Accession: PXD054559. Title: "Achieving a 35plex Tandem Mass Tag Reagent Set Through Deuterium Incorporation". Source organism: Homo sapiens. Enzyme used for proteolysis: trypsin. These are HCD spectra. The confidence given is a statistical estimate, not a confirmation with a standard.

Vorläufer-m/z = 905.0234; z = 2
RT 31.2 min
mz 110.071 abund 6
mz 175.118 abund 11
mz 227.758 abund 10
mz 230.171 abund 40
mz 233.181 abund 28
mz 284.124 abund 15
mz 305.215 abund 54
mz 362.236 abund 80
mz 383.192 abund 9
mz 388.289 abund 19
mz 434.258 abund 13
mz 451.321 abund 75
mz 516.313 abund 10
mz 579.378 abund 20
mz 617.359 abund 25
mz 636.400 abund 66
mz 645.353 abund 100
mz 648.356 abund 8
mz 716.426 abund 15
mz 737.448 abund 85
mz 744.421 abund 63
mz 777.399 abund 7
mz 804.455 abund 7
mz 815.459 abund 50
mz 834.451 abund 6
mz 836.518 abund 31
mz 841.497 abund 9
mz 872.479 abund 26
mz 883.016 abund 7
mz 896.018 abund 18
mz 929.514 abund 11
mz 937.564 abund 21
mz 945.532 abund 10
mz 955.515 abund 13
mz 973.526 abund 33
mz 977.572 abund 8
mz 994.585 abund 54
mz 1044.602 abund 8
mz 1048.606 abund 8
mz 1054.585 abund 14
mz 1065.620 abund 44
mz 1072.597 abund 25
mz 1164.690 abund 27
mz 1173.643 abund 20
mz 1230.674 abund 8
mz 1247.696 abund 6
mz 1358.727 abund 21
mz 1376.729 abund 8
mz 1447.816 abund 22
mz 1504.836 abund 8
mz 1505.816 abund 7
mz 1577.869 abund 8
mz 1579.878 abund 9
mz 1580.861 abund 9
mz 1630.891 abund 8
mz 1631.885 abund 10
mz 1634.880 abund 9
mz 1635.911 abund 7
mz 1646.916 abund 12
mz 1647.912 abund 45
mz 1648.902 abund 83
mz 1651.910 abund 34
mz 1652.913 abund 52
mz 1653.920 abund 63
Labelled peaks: 451.321 = y1, 579.378 = y2, 636.400 = y3, 737.448 = y4, 836.518 = y5, 937.564 = y6, 994.585 = y7, 1065.620 = y8, 1164.690 = y9, 1447.816 = y12, 362.236 = b1, 516.313 = b3, 645.353 = b4, 744.421 = b5, 815.459 = b6, 872.479 = b7, 973.526 = b8, 1072.597 = b9, 1173.643 = b10, 1230.674 = b11, 1358.727 = b12, 1048.606 = y8-NH3, 955.515 = b8-H2O, 1054.585 = b9-H2O, 617.359 = a4, 716.426 = a5, 945.532 = a8, 1044.602 = a9, 896.018 = p-H2O 2+, 284.124 = int(PGE), 383.192 = int(PGEV), 305.215 = whole tag
Proposed sequence: [TMTpro]-GPGEVAGTVTGQK[TMTpro]
Probability correct: 99%
Elemental formula: C66[13C]14H135N17[15N]4O25 | Calculated mass: 1808.0289 Da | Precursor error: +1.8 ppm | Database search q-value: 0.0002 | Protein's organism: Homo sapiens | Observed mass: 1808.032 Da | Stretches of unproven order: P2-G3